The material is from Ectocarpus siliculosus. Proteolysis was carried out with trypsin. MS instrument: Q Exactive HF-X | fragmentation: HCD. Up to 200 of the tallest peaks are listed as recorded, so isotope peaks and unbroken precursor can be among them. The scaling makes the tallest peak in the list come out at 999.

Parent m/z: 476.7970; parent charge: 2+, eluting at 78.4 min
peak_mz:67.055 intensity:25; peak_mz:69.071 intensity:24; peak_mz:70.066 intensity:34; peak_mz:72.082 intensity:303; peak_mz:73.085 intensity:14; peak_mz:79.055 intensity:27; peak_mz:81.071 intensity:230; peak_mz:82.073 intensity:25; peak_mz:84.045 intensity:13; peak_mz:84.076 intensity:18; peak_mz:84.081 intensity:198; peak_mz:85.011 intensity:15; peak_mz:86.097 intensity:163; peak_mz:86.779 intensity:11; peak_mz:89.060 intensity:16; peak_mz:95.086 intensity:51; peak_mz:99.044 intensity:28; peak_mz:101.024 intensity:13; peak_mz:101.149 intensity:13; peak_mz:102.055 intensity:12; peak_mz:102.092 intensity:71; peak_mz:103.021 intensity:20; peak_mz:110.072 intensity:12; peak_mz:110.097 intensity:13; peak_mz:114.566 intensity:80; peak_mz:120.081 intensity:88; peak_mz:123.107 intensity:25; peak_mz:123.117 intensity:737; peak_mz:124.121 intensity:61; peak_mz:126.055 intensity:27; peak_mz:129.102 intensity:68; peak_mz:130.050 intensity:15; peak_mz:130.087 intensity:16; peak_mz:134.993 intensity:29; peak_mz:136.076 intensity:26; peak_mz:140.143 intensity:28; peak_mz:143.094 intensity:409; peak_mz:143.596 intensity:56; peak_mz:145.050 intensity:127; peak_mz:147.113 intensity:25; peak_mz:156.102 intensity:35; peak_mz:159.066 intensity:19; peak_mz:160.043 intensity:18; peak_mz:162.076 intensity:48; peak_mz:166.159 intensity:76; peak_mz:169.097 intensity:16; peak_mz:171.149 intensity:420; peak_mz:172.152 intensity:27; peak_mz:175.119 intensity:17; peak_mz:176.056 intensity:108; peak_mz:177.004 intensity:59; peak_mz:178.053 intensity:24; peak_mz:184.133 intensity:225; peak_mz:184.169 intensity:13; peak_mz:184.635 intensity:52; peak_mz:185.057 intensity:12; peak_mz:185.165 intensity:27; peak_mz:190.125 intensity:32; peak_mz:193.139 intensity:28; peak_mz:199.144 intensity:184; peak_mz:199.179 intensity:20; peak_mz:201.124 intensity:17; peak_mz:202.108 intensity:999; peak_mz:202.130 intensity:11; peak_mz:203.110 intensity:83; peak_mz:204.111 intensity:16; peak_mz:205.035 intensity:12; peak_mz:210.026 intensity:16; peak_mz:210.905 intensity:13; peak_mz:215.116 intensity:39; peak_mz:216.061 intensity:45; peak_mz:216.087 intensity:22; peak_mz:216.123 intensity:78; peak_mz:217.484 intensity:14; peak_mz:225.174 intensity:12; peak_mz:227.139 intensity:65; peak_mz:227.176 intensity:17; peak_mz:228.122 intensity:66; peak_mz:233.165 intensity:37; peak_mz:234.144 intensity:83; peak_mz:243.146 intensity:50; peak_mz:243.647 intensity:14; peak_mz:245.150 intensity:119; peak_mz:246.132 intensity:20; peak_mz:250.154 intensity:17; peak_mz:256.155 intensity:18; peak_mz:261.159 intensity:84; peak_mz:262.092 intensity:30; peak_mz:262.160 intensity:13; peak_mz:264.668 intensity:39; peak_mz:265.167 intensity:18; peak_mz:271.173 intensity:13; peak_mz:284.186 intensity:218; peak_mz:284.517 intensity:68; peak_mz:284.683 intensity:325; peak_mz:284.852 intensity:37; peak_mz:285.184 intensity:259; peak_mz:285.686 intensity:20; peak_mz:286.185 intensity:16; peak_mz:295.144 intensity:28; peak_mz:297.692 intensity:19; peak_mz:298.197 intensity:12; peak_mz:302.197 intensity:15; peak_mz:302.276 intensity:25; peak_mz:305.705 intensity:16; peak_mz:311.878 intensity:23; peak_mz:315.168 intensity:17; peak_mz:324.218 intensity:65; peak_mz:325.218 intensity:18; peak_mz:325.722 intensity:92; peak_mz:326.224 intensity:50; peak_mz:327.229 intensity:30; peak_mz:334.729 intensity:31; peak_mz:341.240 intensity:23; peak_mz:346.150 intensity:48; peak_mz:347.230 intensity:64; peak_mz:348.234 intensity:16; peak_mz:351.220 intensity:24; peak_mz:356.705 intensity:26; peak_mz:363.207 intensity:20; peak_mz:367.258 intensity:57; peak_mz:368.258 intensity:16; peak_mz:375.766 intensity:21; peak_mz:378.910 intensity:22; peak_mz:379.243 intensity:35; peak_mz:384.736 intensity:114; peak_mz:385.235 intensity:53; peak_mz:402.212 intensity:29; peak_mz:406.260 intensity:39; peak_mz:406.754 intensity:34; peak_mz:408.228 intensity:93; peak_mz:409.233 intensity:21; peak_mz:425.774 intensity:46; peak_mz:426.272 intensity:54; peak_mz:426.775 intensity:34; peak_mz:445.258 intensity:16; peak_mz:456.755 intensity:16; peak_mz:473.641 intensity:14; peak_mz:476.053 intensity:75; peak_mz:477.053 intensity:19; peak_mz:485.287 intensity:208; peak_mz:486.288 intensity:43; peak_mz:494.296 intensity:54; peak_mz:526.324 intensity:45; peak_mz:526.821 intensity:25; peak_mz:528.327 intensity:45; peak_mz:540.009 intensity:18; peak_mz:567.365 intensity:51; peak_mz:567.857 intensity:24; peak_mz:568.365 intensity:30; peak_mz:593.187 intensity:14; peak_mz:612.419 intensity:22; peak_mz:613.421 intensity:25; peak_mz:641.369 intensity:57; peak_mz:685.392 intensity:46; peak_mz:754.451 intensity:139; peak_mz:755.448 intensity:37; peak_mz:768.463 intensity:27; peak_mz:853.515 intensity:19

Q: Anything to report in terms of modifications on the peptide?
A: No, none to report.

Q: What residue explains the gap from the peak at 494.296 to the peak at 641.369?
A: The two peaks differ by 147.073; this matches phenylalanine (F), residue mass 147.068.

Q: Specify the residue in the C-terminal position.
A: Residue: lysine (K).

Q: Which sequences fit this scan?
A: VVLFFLSK [confident, 99%]

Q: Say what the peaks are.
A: 72.082 = immonium V, 73.085 = immonium V isotope, 84.081 = immonium K-NH3, 86.097 = immonium L/I, 120.081 = immonium F, 129.102 = y1-H2O, 130.087 = y1-NH3, 147.113 = y1, 171.149 = a2, 172.152 = a2 isotope, 199.144 = b2, 234.144 = y2, 347.230 = y3, 348.234 = y3 isotope, 494.296 = y4, 641.369 = y5, 754.451 = y6, 755.448 = y6 isotope, 853.515 = y7

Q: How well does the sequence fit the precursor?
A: By calculation the m/z is 476.7969, which means an error of +0.1 ppm.

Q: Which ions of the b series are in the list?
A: b2.

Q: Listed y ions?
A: y1, y2, y3, y4, y5, y6 and y7.

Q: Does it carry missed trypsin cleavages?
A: It has none.